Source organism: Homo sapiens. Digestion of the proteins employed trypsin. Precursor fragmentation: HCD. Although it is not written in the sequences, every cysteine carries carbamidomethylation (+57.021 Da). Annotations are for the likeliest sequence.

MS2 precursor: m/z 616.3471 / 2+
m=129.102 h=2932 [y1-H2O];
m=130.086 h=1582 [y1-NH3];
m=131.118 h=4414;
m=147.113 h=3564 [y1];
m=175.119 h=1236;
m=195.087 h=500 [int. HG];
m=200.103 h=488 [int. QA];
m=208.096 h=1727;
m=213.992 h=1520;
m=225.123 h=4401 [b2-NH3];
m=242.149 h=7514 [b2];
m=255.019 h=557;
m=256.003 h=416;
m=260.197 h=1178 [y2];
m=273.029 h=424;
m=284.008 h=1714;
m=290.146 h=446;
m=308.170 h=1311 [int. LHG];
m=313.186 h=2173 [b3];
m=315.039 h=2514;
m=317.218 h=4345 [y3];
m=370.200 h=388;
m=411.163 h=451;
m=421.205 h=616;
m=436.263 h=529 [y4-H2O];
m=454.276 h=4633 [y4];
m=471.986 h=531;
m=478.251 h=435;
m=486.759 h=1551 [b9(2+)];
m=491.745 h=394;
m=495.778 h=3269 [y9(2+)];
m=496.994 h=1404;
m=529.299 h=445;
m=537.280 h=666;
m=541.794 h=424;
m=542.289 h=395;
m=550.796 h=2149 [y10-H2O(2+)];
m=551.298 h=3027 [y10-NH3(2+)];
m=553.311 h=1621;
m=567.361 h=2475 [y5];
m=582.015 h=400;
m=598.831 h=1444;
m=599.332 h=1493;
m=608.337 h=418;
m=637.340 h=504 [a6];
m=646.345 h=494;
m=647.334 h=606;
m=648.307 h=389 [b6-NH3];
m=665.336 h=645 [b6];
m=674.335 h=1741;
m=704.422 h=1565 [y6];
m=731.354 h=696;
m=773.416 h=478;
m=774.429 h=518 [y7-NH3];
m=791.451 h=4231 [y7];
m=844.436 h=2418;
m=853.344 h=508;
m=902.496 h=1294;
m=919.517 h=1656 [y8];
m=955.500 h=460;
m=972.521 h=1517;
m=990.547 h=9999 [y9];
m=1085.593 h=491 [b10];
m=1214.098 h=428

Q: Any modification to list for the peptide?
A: None.

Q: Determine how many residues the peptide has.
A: 11 residues in total.

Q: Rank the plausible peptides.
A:
#1 LQAQSHLHGIK [0.99]